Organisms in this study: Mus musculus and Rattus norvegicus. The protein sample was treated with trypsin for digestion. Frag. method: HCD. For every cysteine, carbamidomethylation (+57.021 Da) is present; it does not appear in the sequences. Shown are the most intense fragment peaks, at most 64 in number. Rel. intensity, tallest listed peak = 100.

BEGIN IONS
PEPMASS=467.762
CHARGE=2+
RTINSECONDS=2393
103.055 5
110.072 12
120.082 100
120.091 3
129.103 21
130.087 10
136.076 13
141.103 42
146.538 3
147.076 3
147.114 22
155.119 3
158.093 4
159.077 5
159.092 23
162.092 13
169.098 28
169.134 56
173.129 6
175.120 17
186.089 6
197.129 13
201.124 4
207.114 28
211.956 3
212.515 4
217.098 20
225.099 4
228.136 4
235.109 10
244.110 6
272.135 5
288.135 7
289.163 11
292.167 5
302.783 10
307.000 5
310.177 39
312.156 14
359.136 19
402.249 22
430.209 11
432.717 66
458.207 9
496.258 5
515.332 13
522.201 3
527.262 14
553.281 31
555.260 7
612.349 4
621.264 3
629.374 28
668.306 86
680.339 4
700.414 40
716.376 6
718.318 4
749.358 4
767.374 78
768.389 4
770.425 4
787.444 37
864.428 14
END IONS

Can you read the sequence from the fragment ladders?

Neutral mass 933.509 Da (precursor m/z 467.762, 2+).

Beginning at water plus a proton (19.018), read the y ions from the C-terminus:
y1 175.120: +156.102 = R
y2 289.163: +114.043 = N
y3 402.249: +113.086 = L/I
y4 515.332: +113.083 = L/I
y5 629.374: +114.042 = N
y6 700.414: +71.040 = A
y7 787.444: +87.030 = S
What remains between the final y ion and the whole peptide (MH+)? 147.07 = F

The matched peptide reads FSANIINR and has a calculated mass of 933.503 Da. Telling L from I takes more than these masses.

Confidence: 0.99
Peaks accounted for:
175.120	y1
289.163	y2
402.249	y3
515.332	y4
629.374	y5
700.414	y6
787.444	y7
235.109	b2
158.093	y1-NH3
272.135	y2-NH3
612.349	y5-NH3
770.425	y7-NH3
217.098	b2-H2O
288.135	b3-H2O
207.114	a2
120.082	F immonium
Probably mixed in: APVDGWYK (2+), giving y1 147.114, b2 169.098, y2 310.177, y3 496.258, y4 553.281, y5 668.306, y6 767.374, y7 864.428